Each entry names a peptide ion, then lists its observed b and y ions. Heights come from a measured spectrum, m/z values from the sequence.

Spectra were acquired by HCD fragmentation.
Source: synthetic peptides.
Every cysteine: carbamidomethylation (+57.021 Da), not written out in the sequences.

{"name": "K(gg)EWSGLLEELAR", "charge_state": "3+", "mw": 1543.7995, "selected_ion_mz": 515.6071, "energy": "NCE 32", "peakList": [[617.325, 1000, "y5"], [815.405, 580, "b6"], [488.283, 540, "y4"], [730.409, 390, "y6"], [702.321, 350, "b5"], [359.240, 220, "y3"], [246.156, 150, "y2"], [175.119, 120, "y1"], [372.188, 90, "b2"], [928.489, 90, "b7"], [558.267, 50, "b3"], [365.708, 40, "y6++"], [645.299, 30, "b4"], [900.515, 30, "y8"], [987.547, 20, "y9"], [843.493, 10, "y7"], [1057.531, 10, "b8"], [1186.574, 10, "b9"]]}

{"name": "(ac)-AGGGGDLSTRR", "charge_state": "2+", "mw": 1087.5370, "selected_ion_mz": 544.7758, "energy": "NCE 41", "peakList": [[316.696, 1000, "y5++"], [175.119, 360, "y1"], [171.076, 170, "b2"], [228.098, 120, "b3"], [374.209, 100, "y6++"], [488.252, 80, "y10++"], [285.119, 70, "b4"], [519.300, 60, "y4"], [632.384, 50, "y5"], [459.741, 40, "y9++"], [402.720, 30, "y7++"], [431.230, 30, "y8++"], [342.141, 20, "b5"], [432.268, 20, "y3"], [914.433, 20, "b10"], [331.220, 10, "y2"]]}

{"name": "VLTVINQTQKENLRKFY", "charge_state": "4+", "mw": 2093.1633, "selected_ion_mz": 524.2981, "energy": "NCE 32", "peakList": [[841.455, 1000, "y13++"], [784.913, 570, "y12++"], [213.160, 320, "b2"], [561.306, 300, "y13+++"], [628.011, 260, "y15+++"], [182.081, 160, "y1"], [663.862, 160, "y10++"], [594.328, 150, "y14+++"], [890.989, 140, "y14++"], [727.891, 130, "y11++"], [314.207, 80, "b3"], [523.611, 80, "y12+++"], [613.346, 80, "y4"], [941.513, 60, "y15++"], [665.706, 50, "y16+++"], [969.515, 50, "y7"], [457.245, 40, "y3"], [549.309, 40, "y8++"], [840.473, 40, "y6"], [329.150, 30, "y2"], [1097.610, 30, "y8"], [420.740, 20, "y6++"], [485.261, 20, "y7++"], [589.348, 20, "b15+++"], [726.430, 20, "y5"], [1225.669, 20, "y9"], [1326.716, 20, "y10"]]}

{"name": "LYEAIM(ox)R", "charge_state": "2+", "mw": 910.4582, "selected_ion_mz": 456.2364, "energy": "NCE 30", "peakList": [[635.318, 1000, "y5"], [506.276, 392, "y4"], [798.381, 354, "y6"], [277.155, 253, "b2"], [175.119, 114, "y1"], [435.238, 101, "y3"], [322.154, 63, "y2"], [399.694, 38, "y6++"], [406.197, 38, "b3"]]}

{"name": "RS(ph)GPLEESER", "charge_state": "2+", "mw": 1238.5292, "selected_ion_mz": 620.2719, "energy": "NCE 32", "peakList": [[175.119, 1000, "y1"], [916.437, 820, "y8"], [324.107, 570, "b2"], [391.194, 350, "y3"], [520.236, 330, "y4"], [859.416, 240, "y7"], [1065.425, 190, "b9"], [849.350, 150, "b7"], [720.308, 130, "b6"], [649.279, 110, "y5"], [591.265, 100, "b5"], [304.162, 40, "y2"], [381.128, 30, "b3"], [936.382, 30, "b8"]]}

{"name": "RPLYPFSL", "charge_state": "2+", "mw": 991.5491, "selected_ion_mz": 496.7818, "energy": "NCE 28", "peakList": [[219.134, 1000, "y2"], [774.430, 880, "b6"], [530.309, 650, "b4"], [314.184, 440, "b5++"], [132.102, 420, "y1"], [861.462, 410, "b7"], [463.255, 230, "y4"], [431.235, 100, "b7++"], [265.658, 30, "b4++"], [627.361, 30, "b5"]]}

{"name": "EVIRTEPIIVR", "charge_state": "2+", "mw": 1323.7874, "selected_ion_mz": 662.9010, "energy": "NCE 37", "peakList": [[175.119, 1000, "y1"], [597.408, 580, "y5"], [938.531, 500, "b8"], [827.499, 480, "y7"], [728.394, 390, "b6"], [1051.615, 290, "b9"], [598.380, 270, "y10++"], [229.118, 230, "b2"], [726.451, 130, "y6"], [1150.683, 100, "b10"], [274.187, 90, "y2"], [498.303, 80, "b4"], [387.271, 60, "y3"], [413.227, 60, "b7++"], [492.303, 50, "y8++"], [599.351, 50, "b5"], [825.446, 50, "b7"], [548.846, 40, "y9++"], [299.208, 30, "y5++"], [342.202, 30, "b3"]]}

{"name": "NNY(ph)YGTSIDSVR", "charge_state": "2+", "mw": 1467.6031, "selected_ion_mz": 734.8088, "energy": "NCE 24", "peakList": [[834.432, 1000, "y8"], [997.495, 950, "y9"], [472.123, 770, "b3"], [1240.525, 450, "y10"], [229.093, 400, "b2"], [676.362, 370, "y6"], [677.787, 360, "y11++"], [635.186, 280, "b4"], [476.246, 260, "y4"], [777.410, 200, "y7"], [361.219, 160, "y3"], [589.330, 160, "y5"], [175.119, 100, "y1"], [274.187, 70, "y2"], [793.255, 50, "b6"]]}

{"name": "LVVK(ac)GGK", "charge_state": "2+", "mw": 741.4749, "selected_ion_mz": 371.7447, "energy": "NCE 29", "peakList": [[530.330, 1000, "y5"], [261.156, 360, "y3"], [431.261, 360, "y4"], [629.398, 280, "y6"], [213.160, 200, "b2"], [270.181, 120, "b5++"], [147.113, 70, "y1"], [204.134, 30, "y2"], [265.668, 30, "y5++"], [315.203, 10, "y6++"]]}

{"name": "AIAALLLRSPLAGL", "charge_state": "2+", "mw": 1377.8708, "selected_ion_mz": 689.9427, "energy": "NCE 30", "peakList": [[939.599, 1000, "y9"], [826.515, 950, "y8"], [327.203, 940, "b4"], [256.166, 870, "b3"], [185.128, 630, "b2"], [440.287, 610, "b5"], [713.430, 600, "y7"], [1052.683, 550, "y10"], [822.556, 480, "b8"], [1194.757, 460, "y12"], [909.588, 400, "b9"], [1119.725, 380, "b11"], [189.123, 360, "y2"], [1123.720, 310, "y11"], [553.371, 290, "b6"], [470.297, 250, "y5"], [132.102, 210, "y1"], [557.329, 210, "y6"], [260.160, 200, "y3"], [1190.762, 190, "b12"], [503.824, 130, "b10++"], [1006.641, 120, "b10"], [1247.783, 90, "b13"], [455.298, 80, "b9++"], [560.366, 60, "b11++"], [411.782, 40, "b8++"], [666.455, 40, "b7"], [595.885, 30, "b12++"], [373.245, 20, "y4"], [624.395, 20, "b13++"]]}

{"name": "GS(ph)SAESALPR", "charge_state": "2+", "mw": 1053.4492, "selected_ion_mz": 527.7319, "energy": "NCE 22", "peakList": [[543.325, 1000, "y5"], [272.172, 870, "y2"], [672.367, 750, "y6"], [385.256, 420, "y3"], [456.293, 400, "y4"], [743.405, 300, "y7"], [830.437, 120, "y8"], [383.096, 80, "b4"], [225.027, 70, "b2"], [512.139, 60, "b5"], [175.119, 50, "y1"], [783.292, 40, "b8"], [670.208, 30, "b7"]]}